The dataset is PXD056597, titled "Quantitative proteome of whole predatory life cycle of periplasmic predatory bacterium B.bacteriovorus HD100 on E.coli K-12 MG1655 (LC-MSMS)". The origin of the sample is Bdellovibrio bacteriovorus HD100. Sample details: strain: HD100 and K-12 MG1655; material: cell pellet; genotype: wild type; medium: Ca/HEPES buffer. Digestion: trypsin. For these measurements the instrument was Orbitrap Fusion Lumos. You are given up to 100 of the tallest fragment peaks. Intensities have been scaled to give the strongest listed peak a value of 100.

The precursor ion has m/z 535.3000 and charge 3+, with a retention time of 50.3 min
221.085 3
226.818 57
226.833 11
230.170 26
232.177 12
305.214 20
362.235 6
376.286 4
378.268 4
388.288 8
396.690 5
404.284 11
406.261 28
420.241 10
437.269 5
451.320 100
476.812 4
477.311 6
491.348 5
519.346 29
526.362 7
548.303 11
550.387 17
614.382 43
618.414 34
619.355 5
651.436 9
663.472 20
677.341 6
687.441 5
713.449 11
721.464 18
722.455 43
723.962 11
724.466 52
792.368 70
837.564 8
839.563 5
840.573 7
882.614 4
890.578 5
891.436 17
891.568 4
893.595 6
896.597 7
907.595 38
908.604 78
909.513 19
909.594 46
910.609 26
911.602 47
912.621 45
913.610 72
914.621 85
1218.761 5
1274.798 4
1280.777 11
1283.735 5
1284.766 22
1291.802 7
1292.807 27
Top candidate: [TMTpro]-DQEDVVYK[TMTpro] (99%)
Molecular formula: C59[13C]14H116N12[15N]4O23 | Calculated mass: 1602.8750 Da | Precursor mass error: +2.0 ppm | Explained intensity: 22% | Cleavages seen: 7 of 7 | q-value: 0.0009 | Organism: Bdellovibrio bacteriovorus | Observed mass: 1602.878 Da | Residues whose order the peaks leave open: none
Assigned peaks: 305.21: whole tag, 420.24: b_1, 451.32: y_1, 548.30: b_2, 614.38: y_2, 677.34: b_3, 713.45: y_3, 792.37: b_4, 891.44: b_5